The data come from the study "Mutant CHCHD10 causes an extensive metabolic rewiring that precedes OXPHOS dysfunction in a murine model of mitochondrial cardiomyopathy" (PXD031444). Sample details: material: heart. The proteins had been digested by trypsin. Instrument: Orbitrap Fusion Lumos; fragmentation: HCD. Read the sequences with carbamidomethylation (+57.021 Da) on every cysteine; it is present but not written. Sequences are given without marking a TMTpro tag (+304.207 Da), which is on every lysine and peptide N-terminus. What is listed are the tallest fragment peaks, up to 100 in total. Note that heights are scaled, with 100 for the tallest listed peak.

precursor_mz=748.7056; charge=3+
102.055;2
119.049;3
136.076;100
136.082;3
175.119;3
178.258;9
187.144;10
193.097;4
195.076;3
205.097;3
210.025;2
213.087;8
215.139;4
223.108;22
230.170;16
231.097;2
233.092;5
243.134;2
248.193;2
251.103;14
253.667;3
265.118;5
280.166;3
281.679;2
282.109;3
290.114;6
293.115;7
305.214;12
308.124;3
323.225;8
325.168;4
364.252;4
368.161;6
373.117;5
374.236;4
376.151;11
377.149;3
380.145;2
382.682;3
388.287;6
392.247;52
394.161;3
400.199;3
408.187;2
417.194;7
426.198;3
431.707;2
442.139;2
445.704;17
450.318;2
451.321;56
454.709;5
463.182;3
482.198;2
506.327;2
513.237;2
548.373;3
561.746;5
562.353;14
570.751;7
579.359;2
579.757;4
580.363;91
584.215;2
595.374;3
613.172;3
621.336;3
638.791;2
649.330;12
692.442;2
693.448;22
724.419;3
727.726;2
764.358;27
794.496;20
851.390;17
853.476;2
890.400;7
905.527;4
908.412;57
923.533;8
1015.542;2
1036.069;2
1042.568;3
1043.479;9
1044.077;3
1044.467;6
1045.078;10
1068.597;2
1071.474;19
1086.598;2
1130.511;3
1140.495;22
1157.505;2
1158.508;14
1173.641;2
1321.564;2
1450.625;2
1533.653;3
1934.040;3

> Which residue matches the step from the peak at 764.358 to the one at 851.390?
A residue mass of 87.032, that of serine (S), matches the observed gap of 87.032.

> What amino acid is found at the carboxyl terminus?
Lysine [K].

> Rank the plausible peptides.
SPCDSGYSYETIEK
Probability correct: 0.99

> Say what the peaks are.
Imm-E (102.055) | Imm-Y (136.076) | int(TI-CO) (187.144) | int(ET-H2O) (213.087) | int(TI) (215.139) | int(YS-CO) (223.108) | int(ET) (231.097) | int(YS-H2O) (233.092) | int(IE) (243.134) | int(YS) (251.103) | int(YE-CO) (265.118) | y2-H2O²⁺ (281.679) | int(SGY-H2O) (290.114) | int(YE) (293.115) | intact tag (305.214) | int(SGY) (308.124) | a1 (364.252) | int(PCD) (373.117) | int(YET-H2O) (376.151) | int(SYE) (380.145) | b1 (392.247) | int(YET) (394.161) | y1 (451.321) | y2-H2O (562.353) | y2 (580.363) | a3 (621.336) | b3 (649.330) | y3 (693.448) | b4 (764.358) | y4 (794.496) | b5 (851.390) | b6-H2O (890.400) | y5-H2O (905.527) | b6 (908.412) | y5 (923.533) | a7 (1043.479) | y6-H2O (1068.597) | b7 (1071.474) | y6 (1086.598) | a8 (1130.511) | b8-H2O (1140.495) | b8 (1158.508) | y7 (1173.641) | b9 (1321.564) | b10 (1450.625) | b11-H2O (1533.653)

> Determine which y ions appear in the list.
y1, y2, y3, y4, y5, y6 and y7.

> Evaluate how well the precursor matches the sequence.
Taking 748.7044 as the calculated m/z, the error equals +1.6 ppm.

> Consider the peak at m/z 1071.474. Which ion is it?
mz=1071.474; ion=b7; description=the first 7 residues (SPCDSGY), charge 1+

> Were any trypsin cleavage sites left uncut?
It has none.